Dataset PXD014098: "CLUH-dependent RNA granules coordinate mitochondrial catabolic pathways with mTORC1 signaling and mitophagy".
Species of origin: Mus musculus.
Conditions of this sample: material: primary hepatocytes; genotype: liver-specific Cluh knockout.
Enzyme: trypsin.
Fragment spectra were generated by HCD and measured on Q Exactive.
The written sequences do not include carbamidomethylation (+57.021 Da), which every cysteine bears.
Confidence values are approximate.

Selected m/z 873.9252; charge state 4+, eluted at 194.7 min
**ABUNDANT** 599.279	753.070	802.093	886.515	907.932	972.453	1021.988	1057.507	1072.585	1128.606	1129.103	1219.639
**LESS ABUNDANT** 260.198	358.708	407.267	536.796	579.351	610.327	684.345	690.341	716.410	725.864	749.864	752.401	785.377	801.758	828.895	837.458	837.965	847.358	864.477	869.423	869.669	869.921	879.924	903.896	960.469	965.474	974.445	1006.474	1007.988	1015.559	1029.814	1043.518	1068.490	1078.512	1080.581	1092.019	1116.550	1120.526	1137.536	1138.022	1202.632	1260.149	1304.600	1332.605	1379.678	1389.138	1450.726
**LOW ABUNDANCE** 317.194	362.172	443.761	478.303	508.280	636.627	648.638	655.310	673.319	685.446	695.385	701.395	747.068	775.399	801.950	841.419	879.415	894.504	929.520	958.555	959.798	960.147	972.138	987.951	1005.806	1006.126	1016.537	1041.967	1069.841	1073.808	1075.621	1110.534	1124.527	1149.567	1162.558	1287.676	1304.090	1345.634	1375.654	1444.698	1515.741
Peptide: [+27.9949]-LRDADPILRCEMASTGEVACFGEGIHTAFLK
Confidence: outside chance
Measured neutral mass: 3491.672 Da
Ions assigned: [(260.198, "y2"), (407.267, "y3"), (478.303, "y4"), (579.351, "y5"), (716.410, "y6"), (358.708, "y6++"), (886.515, "y8"), (443.761, "y8++"), (1015.559, "y9"), (508.280, "y9++"), (1072.585, "y10"), (536.796, "y10++"), (1219.639, "y11"), (610.327, "y11++"), (1379.678, "y12"), (690.341, "y12++"), (1450.726, "y13"), (725.864, "y13++"), (775.399, "y14++"), (965.474, "y26+++"), (599.279, "b5"), (684.345, "b11++"), (749.864, "b12++"), (785.377, "b13++"), (828.895, "b14++"), (879.415, "b15++"), (907.932, "b16++"), (972.453, "b17++"), (648.638, "b17+++"), (1021.988, "b18++"), (1057.507, "b19++"), (1137.536, "b20++"), (1304.090, "b23++"), (1332.605, "b24++"), (1389.138, "b25++"), (1005.806, "b27+++"), (1078.512, "b29+++"), (1202.632, "y11-NH3"), (869.423, "parent-H2O++++"), (869.669, "parent-NH3++++"), (869.921, "parent-NH3++++ M+1"), (879.924, "b15++ M+1"), (1304.600, "b23++ M+1")]